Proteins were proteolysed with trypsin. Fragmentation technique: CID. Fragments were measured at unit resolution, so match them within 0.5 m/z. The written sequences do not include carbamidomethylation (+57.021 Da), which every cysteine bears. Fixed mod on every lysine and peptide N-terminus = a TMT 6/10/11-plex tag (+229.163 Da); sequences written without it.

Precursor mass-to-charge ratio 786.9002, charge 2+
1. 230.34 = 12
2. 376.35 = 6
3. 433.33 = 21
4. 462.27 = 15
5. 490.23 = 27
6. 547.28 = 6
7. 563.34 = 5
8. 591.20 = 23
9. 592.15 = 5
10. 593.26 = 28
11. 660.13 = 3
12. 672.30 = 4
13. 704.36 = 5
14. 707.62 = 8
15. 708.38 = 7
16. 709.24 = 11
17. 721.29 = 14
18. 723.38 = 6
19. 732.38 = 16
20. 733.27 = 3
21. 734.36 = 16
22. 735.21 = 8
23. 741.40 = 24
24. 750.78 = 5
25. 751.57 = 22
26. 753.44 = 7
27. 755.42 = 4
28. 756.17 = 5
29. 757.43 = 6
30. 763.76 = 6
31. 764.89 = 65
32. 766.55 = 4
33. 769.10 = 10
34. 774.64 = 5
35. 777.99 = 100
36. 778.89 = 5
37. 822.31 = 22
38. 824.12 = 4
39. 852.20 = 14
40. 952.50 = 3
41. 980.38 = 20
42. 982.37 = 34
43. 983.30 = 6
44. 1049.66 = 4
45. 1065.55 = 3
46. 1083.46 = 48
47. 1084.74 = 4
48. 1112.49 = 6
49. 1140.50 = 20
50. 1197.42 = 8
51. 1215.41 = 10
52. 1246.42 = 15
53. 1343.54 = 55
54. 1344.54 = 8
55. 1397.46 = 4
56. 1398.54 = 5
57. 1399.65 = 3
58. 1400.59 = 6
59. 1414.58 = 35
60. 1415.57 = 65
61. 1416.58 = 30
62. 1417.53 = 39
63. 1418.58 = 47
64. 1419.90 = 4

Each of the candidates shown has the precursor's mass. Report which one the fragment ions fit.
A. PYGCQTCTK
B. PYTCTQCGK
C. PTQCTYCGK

Answer: B
The b and y ion matches total 8 for A, 15 for B and 8 for C.

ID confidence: very high, 99%
Explained peaks: 777.99 is precursor-H2O 2+; 1083.46 is y7; 982.37 is y6; 593.26 is y3; 490.23 is b2; 591.20 is b3; 822.31 is y5; 433.33 is y2; 980.38 is b6; 1140.50 is b7; 1246.42 is y8; 462.27 is a2; 852.20 is b5; 721.29 is y4; 1197.42 is b8; 983.30 is y6 isotope; 723.38 is a4; 1112.49 is a7; 563.34 is a3; 592.15 is b3 isotope; 704.36 is y4-NH3; 1065.55 is y7-H2O